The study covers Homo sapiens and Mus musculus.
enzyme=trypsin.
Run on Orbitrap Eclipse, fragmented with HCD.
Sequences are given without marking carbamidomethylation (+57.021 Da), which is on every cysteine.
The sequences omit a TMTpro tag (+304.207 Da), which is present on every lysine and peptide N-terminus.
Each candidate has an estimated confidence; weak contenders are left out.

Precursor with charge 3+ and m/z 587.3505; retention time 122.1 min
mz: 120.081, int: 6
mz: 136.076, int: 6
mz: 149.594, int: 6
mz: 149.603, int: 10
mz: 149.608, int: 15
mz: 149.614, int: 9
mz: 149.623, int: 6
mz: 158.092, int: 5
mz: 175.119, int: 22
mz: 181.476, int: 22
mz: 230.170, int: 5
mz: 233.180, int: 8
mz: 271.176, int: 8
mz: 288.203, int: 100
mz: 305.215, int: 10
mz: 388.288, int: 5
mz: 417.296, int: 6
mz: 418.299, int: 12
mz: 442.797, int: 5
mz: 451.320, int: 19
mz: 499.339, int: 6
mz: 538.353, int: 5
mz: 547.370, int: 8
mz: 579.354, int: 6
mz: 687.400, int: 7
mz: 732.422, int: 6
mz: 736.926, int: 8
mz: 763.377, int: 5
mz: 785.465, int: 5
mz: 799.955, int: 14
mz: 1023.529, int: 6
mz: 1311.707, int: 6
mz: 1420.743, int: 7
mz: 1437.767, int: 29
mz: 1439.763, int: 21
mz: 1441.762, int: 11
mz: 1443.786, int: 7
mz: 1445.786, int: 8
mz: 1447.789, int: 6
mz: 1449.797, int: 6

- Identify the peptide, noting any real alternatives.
  KFICISDLR 0.99

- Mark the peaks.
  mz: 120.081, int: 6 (immonium F)
mz: 136.076, int: 6 (?)
mz: 149.594, int: 6 (?)
mz: 149.603, int: 10 (?)
mz: 149.608, int: 15 (?)
mz: 149.614, int: 9 (?)
mz: 149.623, int: 6 (?)
mz: 158.092, int: 5 (y1-NH3)
mz: 175.119, int: 22 (y1)
mz: 181.476, int: 22 (?)
mz: 230.170, int: 5 (?)
mz: 233.180, int: 8 (?)
mz: 271.176, int: 8 (y2-NH3)
mz: 288.203, int: 100 (y2)
mz: 305.215, int: 10 (whole tag)
mz: 388.288, int: 5 (?)
mz: 417.296, int: 6 (?)
mz: 418.299, int: 12 (?)
mz: 442.797, int: 5 (b2^2+)
mz: 451.320, int: 19 (?)
mz: 499.339, int: 6 (b3^2+)
mz: 538.353, int: 5 (?)
mz: 547.370, int: 8 (?)
mz: 579.354, int: 6 (b4^2+)
mz: 687.400, int: 7 (?)
mz: 732.422, int: 6 (?)
mz: 736.926, int: 8 (b7^2+)
mz: 763.377, int: 5 (y6)
mz: 785.465, int: 5 (?)
mz: 799.955, int: 14 (?)
mz: 1023.529, int: 6 (y8)
mz: 1311.707, int: 6 (?)
mz: 1420.743, int: 7 (?)
mz: 1437.767, int: 29 (?)
mz: 1439.763, int: 21 (?)
mz: 1441.762, int: 11 (?)
mz: 1443.786, int: 7 (?)
mz: 1445.786, int: 8 (?)
mz: 1447.789, int: 6 (?)
mz: 1449.797, int: 6 (?)

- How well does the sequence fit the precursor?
  From the calculated m/z, 587.3510, an error of -0.8 ppm follows.

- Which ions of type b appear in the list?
  b2, b3, b4 and b7.